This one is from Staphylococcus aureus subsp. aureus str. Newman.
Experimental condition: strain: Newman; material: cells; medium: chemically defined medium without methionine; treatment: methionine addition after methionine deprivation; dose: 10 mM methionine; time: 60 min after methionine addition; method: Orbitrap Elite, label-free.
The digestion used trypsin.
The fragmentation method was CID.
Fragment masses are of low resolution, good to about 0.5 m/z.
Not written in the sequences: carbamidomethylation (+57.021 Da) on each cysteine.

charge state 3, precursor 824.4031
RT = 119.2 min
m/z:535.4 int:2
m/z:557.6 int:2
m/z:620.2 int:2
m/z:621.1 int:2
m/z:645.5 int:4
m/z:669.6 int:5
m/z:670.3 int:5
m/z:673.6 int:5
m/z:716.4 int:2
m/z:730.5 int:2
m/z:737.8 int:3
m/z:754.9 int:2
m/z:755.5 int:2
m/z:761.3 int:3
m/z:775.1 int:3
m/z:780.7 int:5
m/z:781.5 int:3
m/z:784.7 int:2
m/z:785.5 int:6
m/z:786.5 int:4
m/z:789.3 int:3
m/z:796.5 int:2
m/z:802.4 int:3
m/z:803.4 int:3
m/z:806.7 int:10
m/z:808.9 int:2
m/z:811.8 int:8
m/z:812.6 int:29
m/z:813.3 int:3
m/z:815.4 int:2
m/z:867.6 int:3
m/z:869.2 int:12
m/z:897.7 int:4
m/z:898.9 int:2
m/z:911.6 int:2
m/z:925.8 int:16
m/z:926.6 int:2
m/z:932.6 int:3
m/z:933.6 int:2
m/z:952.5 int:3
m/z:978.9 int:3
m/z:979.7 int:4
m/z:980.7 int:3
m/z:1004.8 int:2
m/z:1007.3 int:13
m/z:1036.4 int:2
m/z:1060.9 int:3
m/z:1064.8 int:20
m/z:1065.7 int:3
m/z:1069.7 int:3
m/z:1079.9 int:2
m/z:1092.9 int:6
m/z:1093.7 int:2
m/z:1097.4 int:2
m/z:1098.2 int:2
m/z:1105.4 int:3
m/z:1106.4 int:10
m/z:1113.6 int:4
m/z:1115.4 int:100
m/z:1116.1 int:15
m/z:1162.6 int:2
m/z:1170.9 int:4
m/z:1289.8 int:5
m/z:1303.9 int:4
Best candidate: LQTDYIDLYYIHFPDNNTPK via the M+1 peak (85%); LQTDYIDLYYIHFPDDNTPK (5%)
The evidence is split between these peptides.
Modified residues: none
Share of listed intensity explained: 51%
Cleavages seen: 10 of 19
Observed mass: 2470.187 Da (M+1 peak)
Residues the ladder does not order: L1-Q2, D7-L8, Y10-I11, P14-K20
Assignments, taking the likeliest candidate: 670.3 (y6-H2O), 673.6 (y11(2+)), 754.9 (y12(2+)), 785.5 (y7), 786.5 (y7 13C), 869.2 (y14(2+)), 925.8 (y15(2+)), 932.6 (y8), 933.6 (y8 13C), 1007.3 (y16(2+)), 1064.8 (y17(2+)), 1069.7 (y9), 1106.4 (y18-H2O(2+) or y18-NH3(2+)), 1115.4 (y18(2+))